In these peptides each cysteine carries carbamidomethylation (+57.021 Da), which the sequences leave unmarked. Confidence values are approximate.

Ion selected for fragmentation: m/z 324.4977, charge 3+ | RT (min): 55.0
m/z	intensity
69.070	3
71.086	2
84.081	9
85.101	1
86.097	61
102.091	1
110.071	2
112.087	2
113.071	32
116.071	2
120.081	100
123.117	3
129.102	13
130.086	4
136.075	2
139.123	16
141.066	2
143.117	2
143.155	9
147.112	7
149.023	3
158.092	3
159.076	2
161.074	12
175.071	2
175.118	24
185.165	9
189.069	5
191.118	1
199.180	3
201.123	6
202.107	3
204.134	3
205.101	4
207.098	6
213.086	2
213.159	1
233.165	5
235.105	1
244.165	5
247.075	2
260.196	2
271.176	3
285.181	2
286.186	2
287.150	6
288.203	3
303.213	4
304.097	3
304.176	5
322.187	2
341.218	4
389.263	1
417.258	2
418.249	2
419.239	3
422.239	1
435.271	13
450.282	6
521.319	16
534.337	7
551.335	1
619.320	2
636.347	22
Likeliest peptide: FGMDAFKR (0.99)
PTMs: none
Theoretical neutral mass: 970.4695 Da
Precursor error: +1.8 ppm
Cleavages seen: 5 of 7
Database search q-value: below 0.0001
Protein match: Elongation factor 1-gamma, putative (G4LXB1)
Observed mass: 970.471 Da
Residues the ladder does not order: F1-M3
Ions assigned:
mz,ion
120.081,immonium F
175.118,y1
636.347,y5
521.319,y4
84.081,immonium K-17
450.282,y3
303.213,y2
158.092,y1-17
304.097,internal GMD
619.320,y5-17
112.087,immonium R-17
286.186,y2-17

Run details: Organism of origin: Schistosoma mansoni. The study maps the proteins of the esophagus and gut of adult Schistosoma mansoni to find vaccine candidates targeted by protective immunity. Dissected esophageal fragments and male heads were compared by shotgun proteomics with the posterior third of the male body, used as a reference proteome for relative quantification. The sample: material: male head; time: adult, 45 days after mouse infection; sex: male. Digested with trypsin.